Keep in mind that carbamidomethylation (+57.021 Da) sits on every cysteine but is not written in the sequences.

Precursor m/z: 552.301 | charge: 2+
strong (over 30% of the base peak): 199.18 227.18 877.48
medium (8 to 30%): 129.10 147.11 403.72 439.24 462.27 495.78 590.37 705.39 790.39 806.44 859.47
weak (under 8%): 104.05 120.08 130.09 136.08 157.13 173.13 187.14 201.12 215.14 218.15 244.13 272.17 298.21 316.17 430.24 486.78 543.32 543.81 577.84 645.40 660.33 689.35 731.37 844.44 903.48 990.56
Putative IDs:
* VTITDVAAEGK (prob. 0.90)
Mods: none; Elemental formula: C47H82N12O18; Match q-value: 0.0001; Order taken from the database: V1-T2, D5-G10
What each peak is:
129.10	y1-H2O
130.09	y1-NH3
147.11	y1
173.13	a2
201.12	b2
689.35	y7
790.39	y8
903.48	y9

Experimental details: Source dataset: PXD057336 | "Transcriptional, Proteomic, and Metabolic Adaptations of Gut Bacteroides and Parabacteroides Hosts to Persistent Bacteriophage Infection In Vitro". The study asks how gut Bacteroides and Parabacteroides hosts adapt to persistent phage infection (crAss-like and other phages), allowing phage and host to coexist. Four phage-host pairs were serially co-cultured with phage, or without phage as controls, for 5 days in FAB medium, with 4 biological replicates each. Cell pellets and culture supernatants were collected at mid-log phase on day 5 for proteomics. The protease here was trypsin. The measurements used Orbitrap Exploris 480 as the mass spectrometer and HCD for fragmentation.